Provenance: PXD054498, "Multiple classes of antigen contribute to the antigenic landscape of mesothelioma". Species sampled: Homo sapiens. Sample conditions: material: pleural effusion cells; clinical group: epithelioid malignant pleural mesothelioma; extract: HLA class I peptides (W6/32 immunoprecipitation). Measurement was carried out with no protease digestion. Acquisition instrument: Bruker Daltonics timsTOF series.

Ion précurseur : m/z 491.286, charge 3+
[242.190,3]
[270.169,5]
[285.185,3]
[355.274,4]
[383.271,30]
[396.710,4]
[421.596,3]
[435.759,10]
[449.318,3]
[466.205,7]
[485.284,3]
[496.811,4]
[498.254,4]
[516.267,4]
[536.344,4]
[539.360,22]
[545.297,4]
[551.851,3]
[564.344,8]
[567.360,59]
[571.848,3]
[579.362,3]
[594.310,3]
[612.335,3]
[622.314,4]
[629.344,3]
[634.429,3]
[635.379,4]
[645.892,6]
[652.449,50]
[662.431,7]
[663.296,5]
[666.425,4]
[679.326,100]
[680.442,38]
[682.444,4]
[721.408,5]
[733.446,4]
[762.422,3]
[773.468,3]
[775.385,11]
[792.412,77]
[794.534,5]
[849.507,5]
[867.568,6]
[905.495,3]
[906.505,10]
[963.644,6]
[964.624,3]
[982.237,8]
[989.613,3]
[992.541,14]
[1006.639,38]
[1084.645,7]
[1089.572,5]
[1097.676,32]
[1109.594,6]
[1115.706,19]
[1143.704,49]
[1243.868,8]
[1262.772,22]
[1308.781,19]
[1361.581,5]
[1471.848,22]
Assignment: RLLPSLIGRHFY [high]
PTMs: none; Formula: C70H110N20O15; Calculated monoisotopic mass: 1470.8460 Da; Share of listed intensity explained: 71%; Bond coverage: 9 of 11; Protein match: Ribosomal L1 domain-containing protein 1 (RSL1D1, O76021); Location: 163-174; Protein's organism: Homo sapiens
Annotated peaks: 355.274 a3+; 383.271 b3+; 396.710 y6++; 466.205 y3+; 485.284 precursor-H2O+++; 498.254 int GRHF; 539.360 a5+; 545.297 y9++; 567.360 b5+; 622.314 y4+; 645.892 b11++; 652.449 a6+; 662.431 b6-H2O+; 679.326 y5+; 680.442 b6+; 775.385 y6-NH3+; 792.412 y6+; 905.495 y7+; 989.613 b9-NH3+; 992.541 y8+; 1006.639 b9+; 1089.572 y9+; 1115.706 a10+; 1143.704 b10+; 1471.848 precursor+